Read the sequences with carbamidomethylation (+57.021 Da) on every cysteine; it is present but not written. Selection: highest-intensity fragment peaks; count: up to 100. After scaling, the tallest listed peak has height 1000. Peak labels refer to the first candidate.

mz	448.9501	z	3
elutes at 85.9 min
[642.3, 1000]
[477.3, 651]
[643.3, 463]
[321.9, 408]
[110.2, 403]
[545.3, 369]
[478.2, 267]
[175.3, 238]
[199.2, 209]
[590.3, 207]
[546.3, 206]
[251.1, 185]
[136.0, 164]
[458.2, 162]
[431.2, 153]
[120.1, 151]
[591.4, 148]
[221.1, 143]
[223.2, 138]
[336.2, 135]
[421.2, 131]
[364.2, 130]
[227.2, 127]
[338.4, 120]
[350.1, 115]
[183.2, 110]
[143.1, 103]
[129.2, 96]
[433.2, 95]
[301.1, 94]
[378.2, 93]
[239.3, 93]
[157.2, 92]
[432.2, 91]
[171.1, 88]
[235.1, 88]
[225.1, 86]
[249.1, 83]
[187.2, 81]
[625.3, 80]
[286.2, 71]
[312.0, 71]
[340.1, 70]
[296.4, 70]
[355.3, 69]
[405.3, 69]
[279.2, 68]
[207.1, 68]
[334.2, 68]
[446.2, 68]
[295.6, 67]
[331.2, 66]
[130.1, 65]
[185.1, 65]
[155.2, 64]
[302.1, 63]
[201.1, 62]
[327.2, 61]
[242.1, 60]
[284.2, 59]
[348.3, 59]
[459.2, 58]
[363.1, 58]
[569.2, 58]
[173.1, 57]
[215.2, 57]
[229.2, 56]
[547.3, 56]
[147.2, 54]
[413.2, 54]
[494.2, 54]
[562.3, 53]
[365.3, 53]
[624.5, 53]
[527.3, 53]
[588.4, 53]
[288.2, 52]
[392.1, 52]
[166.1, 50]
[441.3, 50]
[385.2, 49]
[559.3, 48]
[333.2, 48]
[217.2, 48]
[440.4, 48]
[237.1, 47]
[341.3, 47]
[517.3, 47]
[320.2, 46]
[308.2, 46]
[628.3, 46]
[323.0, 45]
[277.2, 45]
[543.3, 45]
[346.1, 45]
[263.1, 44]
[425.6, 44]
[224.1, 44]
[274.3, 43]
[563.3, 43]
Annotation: 110.2 (imm H) | 199.2 (a2) | 227.2 (b2) | 239.3 (b4 2+) | 288.2 (y2) | 321.9 (y6 2+) | 340.1 (b3) | 378.2 (y7 2+) | 458.2 (y4) | 477.3 (b4) | 478.2 (b4 iso1) | 545.3 (y5) | 590.3 (b5) | 642.3 (y6) | 643.3 (y6 iso1)
Best candidate: (+26)-TVLHLIPSGILR
Assignment confidence: 85%
Mods: an acetaldehyde adduct on the N-terminus; Error: -0.3 ppm; Explained intensity: 41%; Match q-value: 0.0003; Observed mass: 1343.828 Da; Order not fixed by the main ion series: T1-V2, G9-I10, L11-R12

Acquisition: Organism of origin: Salmonella phage SPN3US. The sample: material: cells; medium: M9CA medium with glucose. Peptides were generated by digestion with trypsin. Source instrument: Orbitrap Fusion Lumos. Fragment tolerance: 0.5 m/z.